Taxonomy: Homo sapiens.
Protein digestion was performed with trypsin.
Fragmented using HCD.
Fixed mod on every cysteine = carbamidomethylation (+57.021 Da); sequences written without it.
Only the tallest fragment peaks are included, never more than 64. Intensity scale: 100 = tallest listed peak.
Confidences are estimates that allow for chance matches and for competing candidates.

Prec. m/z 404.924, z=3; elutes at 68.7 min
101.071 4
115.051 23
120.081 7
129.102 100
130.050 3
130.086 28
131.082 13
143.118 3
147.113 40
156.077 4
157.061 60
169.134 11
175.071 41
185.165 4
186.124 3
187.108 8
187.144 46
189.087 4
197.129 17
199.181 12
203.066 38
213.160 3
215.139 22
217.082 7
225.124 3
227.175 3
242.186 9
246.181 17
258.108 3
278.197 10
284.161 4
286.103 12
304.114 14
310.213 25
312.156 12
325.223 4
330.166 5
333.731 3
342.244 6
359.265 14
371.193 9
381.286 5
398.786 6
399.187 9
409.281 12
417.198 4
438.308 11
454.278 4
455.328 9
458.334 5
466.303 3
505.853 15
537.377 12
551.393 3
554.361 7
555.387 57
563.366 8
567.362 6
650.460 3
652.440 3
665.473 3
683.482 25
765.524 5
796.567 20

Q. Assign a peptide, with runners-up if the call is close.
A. SDTLIKPVLVK, probability 0.99

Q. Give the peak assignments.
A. y1 (147.113), y2 (246.181), y3 (359.265), y4 (458.334), y5 (555.387), y5²⁺ (278.197), y6 (683.482), y6²⁺ (342.244), y7 (796.567), y7²⁺ (398.786), y8²⁺ (455.328), y9²⁺ (505.853), y10²⁺ (563.366), b2 (203.066), b3 (304.114), b4 (417.198), y1-H2O (129.102), y1-NH3 (130.086), y6-NH3²⁺ (333.731), y10-H2O²⁺ (554.361), b3-H2O (286.103), b4-H2O (399.187), a2 (175.071), internal-PV-CO (169.134), internal-VL-CO (185.165), internal-TL-CO (187.144), internal-DT-CO (189.087), internal-PV (197.129), internal-LI-CO (199.181), internal-VL (213.160), internal-TL (215.139), internal-DT (217.082), internal-LI (227.175), internal-IK (242.186), internal-PVL (310.213), internal-DTL-H2O (312.156), internal-KPV (325.223), internal-DTL (330.166), internal-PVLV (409.281), internal-IKPV (438.308)

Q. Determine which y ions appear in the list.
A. y1, y2, y3, y4, y5, y6, y7, y8, y9 and y10.

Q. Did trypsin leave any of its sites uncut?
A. Missed sites: 0.

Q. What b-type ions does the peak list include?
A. b2, b3 and b4.